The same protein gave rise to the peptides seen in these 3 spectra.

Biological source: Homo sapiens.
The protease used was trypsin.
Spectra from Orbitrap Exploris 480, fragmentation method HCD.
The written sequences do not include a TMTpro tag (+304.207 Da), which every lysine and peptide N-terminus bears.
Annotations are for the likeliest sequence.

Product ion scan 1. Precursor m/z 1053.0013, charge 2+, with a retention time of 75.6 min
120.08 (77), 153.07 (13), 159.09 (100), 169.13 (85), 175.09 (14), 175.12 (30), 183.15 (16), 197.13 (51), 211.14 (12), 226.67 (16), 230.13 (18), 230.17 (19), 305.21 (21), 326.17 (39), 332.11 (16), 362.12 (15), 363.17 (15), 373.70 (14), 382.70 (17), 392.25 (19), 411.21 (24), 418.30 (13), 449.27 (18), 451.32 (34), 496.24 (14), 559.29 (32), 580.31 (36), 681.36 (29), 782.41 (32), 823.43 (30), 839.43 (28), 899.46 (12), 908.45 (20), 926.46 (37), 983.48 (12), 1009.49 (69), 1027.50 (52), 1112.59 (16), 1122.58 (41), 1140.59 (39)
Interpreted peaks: 392.25 -> b1+ +S; 449.27 -> b2+ +G; 580.31 -> b3+ +M; 681.36 -> b4+ +T; 782.41 -> b5+ +T; 839.43 -> b6+ +G; 926.46 -> b7+ +S; 1027.50 -> b8+ +T; 1140.59 -> b9+ +L; 908.45 -> b7-H2O+; 1009.49 -> b8-H2O+; 1122.58 -> b9-H2O+; 1112.59 -> a9+; 169.13 -> int(PV-CO); 183.15 -> int(LP-CO); 197.13 -> int(PV); 211.14 -> int(LP); 326.17 -> int(PVE); 120.08 -> Imm-F; 159.09 -> Imm-W; 305.21 -> intact tag
Best candidate: SGMTTGSTLPVEGGFWAC
Est. probability: 99%

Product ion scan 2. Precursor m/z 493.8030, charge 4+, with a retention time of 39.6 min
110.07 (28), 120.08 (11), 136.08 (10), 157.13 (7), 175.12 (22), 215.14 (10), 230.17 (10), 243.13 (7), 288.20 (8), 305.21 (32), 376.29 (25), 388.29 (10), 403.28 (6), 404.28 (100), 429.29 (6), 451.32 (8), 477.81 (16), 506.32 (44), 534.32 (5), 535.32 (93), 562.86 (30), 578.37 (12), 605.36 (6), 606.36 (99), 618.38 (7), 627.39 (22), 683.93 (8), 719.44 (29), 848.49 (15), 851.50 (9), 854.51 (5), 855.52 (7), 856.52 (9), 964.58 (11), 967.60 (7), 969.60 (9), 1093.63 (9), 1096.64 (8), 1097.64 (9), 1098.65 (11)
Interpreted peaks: 175.12 -> y1+ +R; 288.20 -> y2+ +I; 429.29 -> y4++ +HK; 477.81 -> y5++ +P; 506.32 -> y6++ +G; 562.86 -> y7++ +L; 627.39 -> y8++ +E; 683.93 -> y9++ +L; 404.28 -> b1+ +V; 535.32 -> b2+ +M; 606.36 -> b3+ +A; 719.44 -> b4+ +L; 848.49 -> b5+ +E; 618.38 -> y8-H2O++; 1097.64 -> b8-H2O+; 376.29 -> a1+; 578.37 -> a3+; 215.14 -> int(LE-CO); 243.13 -> int(LE); 110.07 -> Imm-H; 305.21 -> intact tag; 1098.65 -> b8-H2O+ isotope
Best candidate: VMALELGPHKIR
Est. probability: 99%

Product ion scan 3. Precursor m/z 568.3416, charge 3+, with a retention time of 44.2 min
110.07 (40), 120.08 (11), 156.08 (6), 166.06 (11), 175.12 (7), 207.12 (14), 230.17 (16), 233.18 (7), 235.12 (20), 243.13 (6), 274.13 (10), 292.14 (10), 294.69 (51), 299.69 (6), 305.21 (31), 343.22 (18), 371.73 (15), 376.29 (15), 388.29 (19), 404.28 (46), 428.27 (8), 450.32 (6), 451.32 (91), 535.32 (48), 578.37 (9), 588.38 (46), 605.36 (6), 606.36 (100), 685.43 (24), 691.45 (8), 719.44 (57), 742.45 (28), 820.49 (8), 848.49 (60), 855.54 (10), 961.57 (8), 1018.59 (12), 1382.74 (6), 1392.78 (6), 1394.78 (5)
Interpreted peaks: 451.32 -> y1+ +K; 588.38 -> y2+ +H; 294.69 -> y2++; 685.43 -> y3+ +P; 343.22 -> y3++; 742.45 -> y4+ +G; 371.73 -> y4++; 855.54 -> y5+ +L; 428.27 -> y5++; 404.28 -> b1+ +V; 535.32 -> b2+ +M; 606.36 -> b3+ +A; 719.44 -> b4+ +L; 848.49 -> b5+ +E; 961.57 -> b6+ +L; 1018.59 -> b7+ +G; 376.29 -> a1+; 578.37 -> a3+; 691.45 -> a4+; 820.49 -> a5+; 207.12 -> int(PH-CO); 235.12 -> int(PH); 243.13 -> int(LE); 292.14 -> int(GPH); 110.07 -> Imm-H; 305.21 -> intact tag
Best candidate: VMALELGPHK
Est. probability: 99%

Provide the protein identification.
L-xylulose reductase (DCXR, Q7Z4W1).

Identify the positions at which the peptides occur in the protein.
VMALELGPHK (162-171), VMALELGPHKIR (162-173), SGMTTGSTLPVEGGFWAC (227-244).

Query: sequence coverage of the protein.
Covered: 30 of 244 residues = 12%.